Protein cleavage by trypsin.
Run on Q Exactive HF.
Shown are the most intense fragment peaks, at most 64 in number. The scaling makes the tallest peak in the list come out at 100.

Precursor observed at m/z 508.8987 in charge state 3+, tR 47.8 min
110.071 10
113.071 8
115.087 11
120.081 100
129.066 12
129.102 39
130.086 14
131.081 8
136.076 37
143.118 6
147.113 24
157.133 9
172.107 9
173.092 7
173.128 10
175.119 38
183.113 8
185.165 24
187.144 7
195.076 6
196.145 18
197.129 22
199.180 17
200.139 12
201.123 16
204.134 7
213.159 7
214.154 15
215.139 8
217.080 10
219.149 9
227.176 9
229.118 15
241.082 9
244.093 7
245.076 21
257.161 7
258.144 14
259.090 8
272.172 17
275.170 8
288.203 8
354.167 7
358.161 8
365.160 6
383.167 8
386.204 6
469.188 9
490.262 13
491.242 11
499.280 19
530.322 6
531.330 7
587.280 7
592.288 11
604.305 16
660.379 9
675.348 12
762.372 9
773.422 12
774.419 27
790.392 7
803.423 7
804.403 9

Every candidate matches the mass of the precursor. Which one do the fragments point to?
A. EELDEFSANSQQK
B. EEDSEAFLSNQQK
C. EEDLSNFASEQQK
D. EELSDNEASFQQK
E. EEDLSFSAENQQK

Option A. Count the b and y ions that match: 7 for A, 4 for B, 3 for C, 3 for D and 3 for E.

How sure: near certain
Peak identities: 147.11 = y1 | 275.17 = y2 | 490.26 = y4 | 604.31 = y5 | 675.35 = y6 | 762.37 = y7 | 259.09 = b2 | 129.10 = y1-H2O | 130.09 = y1-NH3 | 257.16 = y2-H2O | 258.14 = y2-NH3 | 386.20 = y3-NH3 | 587.28 = y5-NH3 | 241.08 = b2-H2O | 354.17 = b3-H2O | 469.19 = b4-H2O | 358.16 = int(ELD) | 120.08 = Imm-F